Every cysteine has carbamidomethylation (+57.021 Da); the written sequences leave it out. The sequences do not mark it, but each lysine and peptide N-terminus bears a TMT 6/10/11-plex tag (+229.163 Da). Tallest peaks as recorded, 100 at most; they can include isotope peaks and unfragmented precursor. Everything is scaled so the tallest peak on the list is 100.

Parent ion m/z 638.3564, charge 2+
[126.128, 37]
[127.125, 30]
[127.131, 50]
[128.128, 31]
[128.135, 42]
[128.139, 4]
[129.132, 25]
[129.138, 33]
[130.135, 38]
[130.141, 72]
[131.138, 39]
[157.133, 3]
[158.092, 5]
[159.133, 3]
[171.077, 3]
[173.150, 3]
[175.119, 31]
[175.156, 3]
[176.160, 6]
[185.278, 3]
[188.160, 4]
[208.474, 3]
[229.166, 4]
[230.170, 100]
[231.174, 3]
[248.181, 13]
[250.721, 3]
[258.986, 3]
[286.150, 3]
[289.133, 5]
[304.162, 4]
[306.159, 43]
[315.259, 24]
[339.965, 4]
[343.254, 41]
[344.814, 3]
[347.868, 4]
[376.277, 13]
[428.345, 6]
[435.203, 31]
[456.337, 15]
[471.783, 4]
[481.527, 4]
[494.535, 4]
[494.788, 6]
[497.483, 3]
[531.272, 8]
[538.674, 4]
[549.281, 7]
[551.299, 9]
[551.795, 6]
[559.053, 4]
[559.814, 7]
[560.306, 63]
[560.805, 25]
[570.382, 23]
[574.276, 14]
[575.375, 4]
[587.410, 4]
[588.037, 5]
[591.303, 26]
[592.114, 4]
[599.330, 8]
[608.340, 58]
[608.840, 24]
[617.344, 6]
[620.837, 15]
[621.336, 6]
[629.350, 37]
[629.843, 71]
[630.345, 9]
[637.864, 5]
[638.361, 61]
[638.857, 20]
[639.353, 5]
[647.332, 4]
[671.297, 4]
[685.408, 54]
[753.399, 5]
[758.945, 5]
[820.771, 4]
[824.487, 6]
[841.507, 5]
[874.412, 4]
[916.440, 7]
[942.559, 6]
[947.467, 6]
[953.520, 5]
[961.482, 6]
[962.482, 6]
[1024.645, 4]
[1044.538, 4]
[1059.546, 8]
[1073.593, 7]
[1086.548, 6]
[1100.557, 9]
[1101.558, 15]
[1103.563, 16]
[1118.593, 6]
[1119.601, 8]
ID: IINDREMR
Est. probability: 99%
Modifications: only the fixed ones
Precursor mass error: +1.1 ppm
Explained intensity: 63%
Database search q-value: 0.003
Species: Homo sapiens
Order not shown by the fragments: none
Fragment assignments: {"175.119": "y1", "306.159": "y2", "435.203": "y3", "591.303": "y4", "343.254": "b1", "456.337": "b2", "570.382": "b3", "685.408": "b4", "841.507": "b5", "551.299": "b7²⁺", "158.092": "y1-NH3", "289.133": "y2-NH3", "574.276": "y4-NH3", "824.487": "b5-NH3", "953.520": "b6-NH3", "315.259": "a1", "428.345": "a2", "629.350": "p-H2O²⁺", "629.843": "p-NH3²⁺", "286.150": "internal RE", "230.170": "intact tag", "126.128": "reporter", "127.125": "reporter", "127.131": "reporter", "128.128": "reporter", "128.135": "reporter", "128.139": "reporter", "129.132": "reporter", "129.138": "reporter", "130.135": "reporter", "130.141": "reporter", "131.138": "reporter", "231.174": "intact tag 13C", "551.795": "b7²⁺ 13C", "630.345": "p-NH3²⁺ 13C"}

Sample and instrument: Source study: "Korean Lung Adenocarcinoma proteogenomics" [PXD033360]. Source organism: Homo sapiens. Enzymatic digestion was performed using trypsin. Acquisition details: instrument Q Exactive, fragmentation HCD.